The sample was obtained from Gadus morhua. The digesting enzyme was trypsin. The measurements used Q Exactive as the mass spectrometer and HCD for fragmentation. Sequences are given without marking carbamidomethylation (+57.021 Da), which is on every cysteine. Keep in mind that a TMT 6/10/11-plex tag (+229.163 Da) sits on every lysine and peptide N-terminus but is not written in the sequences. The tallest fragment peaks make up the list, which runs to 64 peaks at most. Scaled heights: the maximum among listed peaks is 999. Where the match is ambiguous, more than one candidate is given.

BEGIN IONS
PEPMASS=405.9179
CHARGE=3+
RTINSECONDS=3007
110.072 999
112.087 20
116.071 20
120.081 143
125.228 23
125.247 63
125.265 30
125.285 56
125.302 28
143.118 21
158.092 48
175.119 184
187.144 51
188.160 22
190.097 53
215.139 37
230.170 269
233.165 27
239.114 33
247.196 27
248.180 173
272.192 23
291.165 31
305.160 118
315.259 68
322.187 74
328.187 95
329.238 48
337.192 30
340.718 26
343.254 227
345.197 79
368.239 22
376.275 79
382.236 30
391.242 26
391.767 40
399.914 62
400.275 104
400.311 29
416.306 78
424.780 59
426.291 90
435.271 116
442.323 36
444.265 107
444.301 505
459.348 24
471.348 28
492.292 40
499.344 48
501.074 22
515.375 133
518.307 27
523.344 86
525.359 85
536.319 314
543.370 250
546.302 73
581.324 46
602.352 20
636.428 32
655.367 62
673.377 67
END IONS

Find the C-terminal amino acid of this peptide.
Arginine (R).

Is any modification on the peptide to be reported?
No, none.

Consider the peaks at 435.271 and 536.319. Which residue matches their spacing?
The gap comes to 101.048. The residue that fits is threonine (T), residue mass 101.048.

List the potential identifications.
LTVHTLFR - very high

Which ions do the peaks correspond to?
110.07 is imm. H; 112.09 is imm. R-NH3; 120.08 is imm. F; 158.09 is y1-NH3; 175.12 is y1; 187.14 is TL-CO internal; 215.14 is TL internal; 230.17 is whole tag; 239.11 is HT internal; 305.16 is y2-NH3; 315.26 is a1; 322.19 is y2; 328.19 is y5-H2O^2+; 337.19 is y5^2+; 340.72 is b4^2+; 343.25 is b1; 382.24 is b5-H2O^2+; 391.24 is b5^2+; 399.91 is parent-H2O^3+; 416.31 is a2; 426.29 is b2-H2O; 435.27 is y3; 444.30 is b2; 515.38 is a3; 518.31 is y4-H2O; 525.36 is b3-H2O; 536.32 is y4; 543.37 is b3; 655.37 is y5-H2O; 673.38 is y5

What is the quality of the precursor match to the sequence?
The error is -1.6 ppm, given a calculated m/z of 405.9186.

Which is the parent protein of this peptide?
Acyl-coenzyme A thioesterase 4-like (A0A8C5ACW4), residues 36 to 43 (not unique: other genes encoding it, 1).

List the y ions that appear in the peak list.
y1, y2, y3, y4 and y5.

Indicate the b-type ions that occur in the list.
b1, b2, b3, b4 and b5.